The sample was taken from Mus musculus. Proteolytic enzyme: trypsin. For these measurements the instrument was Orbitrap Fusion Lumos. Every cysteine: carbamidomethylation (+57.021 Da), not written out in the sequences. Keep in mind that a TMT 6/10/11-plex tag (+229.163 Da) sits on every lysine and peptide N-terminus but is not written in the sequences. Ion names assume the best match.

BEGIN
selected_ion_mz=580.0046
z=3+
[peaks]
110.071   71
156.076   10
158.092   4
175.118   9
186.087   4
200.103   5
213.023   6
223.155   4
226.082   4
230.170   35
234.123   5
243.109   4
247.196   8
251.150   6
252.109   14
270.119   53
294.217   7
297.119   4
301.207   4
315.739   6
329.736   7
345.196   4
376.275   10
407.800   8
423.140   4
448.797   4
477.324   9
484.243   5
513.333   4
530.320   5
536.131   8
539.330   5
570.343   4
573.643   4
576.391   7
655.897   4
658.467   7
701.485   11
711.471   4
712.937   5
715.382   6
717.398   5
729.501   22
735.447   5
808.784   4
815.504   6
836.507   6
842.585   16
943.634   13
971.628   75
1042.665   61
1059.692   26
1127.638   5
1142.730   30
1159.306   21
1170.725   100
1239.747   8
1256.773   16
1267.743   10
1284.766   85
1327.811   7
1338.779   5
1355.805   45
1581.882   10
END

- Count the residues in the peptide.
  Number of residues: 12.

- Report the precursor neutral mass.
  With 1.00728 as the proton mass, (m/z − 1.00728) × 3 = 1736.992 Da.

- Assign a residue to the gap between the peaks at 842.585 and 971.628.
  Observed 129.043, residue mass 129.043, matched to glutamate (E).

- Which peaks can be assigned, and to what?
  270.119 is y2; 294.217 is b1²⁺; 658.467 is b2; 329.736 is b2²⁺; 729.501 is b3; 842.585 is b4; 971.628 is b5; 1042.665 is b6; 1170.725 is b7; 1284.766 is b8; 1355.805 is b9; 252.109 is y2-H2O; 1267.743 is b8-NH3; 1338.779 is b9-NH3; 943.634 is a5; 1142.730 is a7; 1256.773 is a8; 1327.811 is a9; 158.092 is internal NA-CO; 186.087 is internal NA; 200.103 is internal AQ; 223.155 is internal LH-CO; 243.109 is internal QN; 251.150 is internal LH; 110.071 is imm(H); 230.170 is whole tag

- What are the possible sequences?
  1. KAALEAQNALHN (almost certain, 99%)

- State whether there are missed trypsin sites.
  The count is 1, after K1.

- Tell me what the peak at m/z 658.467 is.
  m/z 658.467 is identified as b2, representing the first 2 residues (KA), charge 1+.

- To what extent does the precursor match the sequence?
  m/z (calc) = 580.0052; error = -1.1 ppm.